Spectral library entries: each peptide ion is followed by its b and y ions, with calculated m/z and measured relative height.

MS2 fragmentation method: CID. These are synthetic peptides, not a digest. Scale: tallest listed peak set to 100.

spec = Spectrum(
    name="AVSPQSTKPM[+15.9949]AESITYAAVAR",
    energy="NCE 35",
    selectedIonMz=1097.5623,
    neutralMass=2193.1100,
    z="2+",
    masses=[671.336,751.410,762.398,799.431,856.438,951.526,968.993,1012.510,1043.519,1062.044,1080.568,1151.605,1395.694,1523.789,1624.836],
    heights=[9,13,9,9,13,17,70,43,9,9,35,9,100,13,4],
    ann=["b7","y7","y14++","b8","y16++","y9","y18++","y19++","b10","y20++","y10","y11","y13","y14","y15"]
)

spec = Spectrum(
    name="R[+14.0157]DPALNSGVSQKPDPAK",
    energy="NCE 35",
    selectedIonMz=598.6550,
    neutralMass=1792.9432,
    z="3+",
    masses=[218.150,286.151,315.203,341.188,435.738,454.241,462.749,527.282,557.299,567.325,634.341,655.377,681.368,740.381,754.907,768.400,783.436,824.426,825.421,870.468,924.490,1011.522,1026.558,1139.580],
    heights=[1,3,26,1,2,3,1,5,2,4,1,2,3,100,4,1,1,6,6,6,5,1,1,4],
    ann=["y2","b2","y3","b6++","y8++","b4","b9++","y5","y11++","b5","b12++","y6","b6","b14++","y15++","b7","y7","b16++","b8","y8","b9","b10","y10","b11"]
)

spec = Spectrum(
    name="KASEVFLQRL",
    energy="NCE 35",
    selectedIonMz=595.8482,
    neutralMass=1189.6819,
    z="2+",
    masses=[200.139,288.203,416.214,515.282,529.346,530.301,531.801,662.351,676.414,775.435,903.493,904.525,991.557,1062.594],
    heights=[4,4,21,12,29,100,4,8,54,46,4,12,42,46],
    ann=["b2","y2","b4","b5","y4","b9++","y9++","b6","y5","b7","b8","y7","y8","y9"]
)

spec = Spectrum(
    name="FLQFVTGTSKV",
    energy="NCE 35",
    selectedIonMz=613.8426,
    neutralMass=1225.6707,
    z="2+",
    masses=[246.181,261.160,333.213,389.218,434.261,483.766,491.282,536.287,540.308,555.303,592.330,635.355,691.398,736.403,793.424,838.467,894.472,966.525,981.504,1079.609,1109.599],
    heights=[6,20,8,34,11,34,35,23,11,68,61,100,27,34,6,69,23,48,13,1,14],
    ann=["y2","b2","y3","b3","y4","y9++","y5","b4","y10++","b10++","y6","b5","y7","b6","b7","y8","b8","y9","b9","y10","b10"]
)

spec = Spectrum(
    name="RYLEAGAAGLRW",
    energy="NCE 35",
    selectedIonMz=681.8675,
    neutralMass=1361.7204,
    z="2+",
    masses=[205.097,320.172,381.201,433.256,474.282,522.285,531.304,562.298,579.823,602.341,603.817,633.336,673.378,730.399,761.394,801.437,832.431,889.453,930.479,1002.537,1043.563,1158.638,1206.627],
    heights=[3,3,8,3,3,5,3,29,66,5,5,13,100,5,11,21,13,8,5,11,8,8,11],
    ann=["y1","b2","b7++","b3","y3","y10++","y4","b4","b11++","y5","y11++","b5","y6","y7","b7","y8","b8","b9","y9","b10","y10","b11","y11"]
)

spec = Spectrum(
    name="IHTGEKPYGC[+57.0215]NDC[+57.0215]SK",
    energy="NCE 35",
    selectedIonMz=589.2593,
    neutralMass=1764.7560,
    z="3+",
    masses=[234.145,251.150,352.198,394.175,550.710,572.266,614.758,686.801,707.790,758.314,763.410,810.333,826.843,840.297,1100.414],
    heights=[4,22,2,6,3,2,4,2,28,100,2,2,1,3,5],
    ann=["y2","b2","b3","y3","y9++","b10++","y10++","b12++","y12++","y13++","b7","b14++","y14++","y7","y9"]
)

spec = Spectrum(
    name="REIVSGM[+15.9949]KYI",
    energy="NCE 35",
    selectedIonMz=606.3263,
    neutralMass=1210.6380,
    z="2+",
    masses=[295.165,399.235,423.260,459.247,498.303,540.779,570.296,585.336,627.317,642.357,714.349,789.392,813.417,917.487],
    heights=[11,4,4,4,13,100,1,6,1,4,4,27,2,28],
    ann=["y2","b3","y3","b8++","b4","b9++","y4","b5","y5","b6","y6","b7","y7","b8"]
)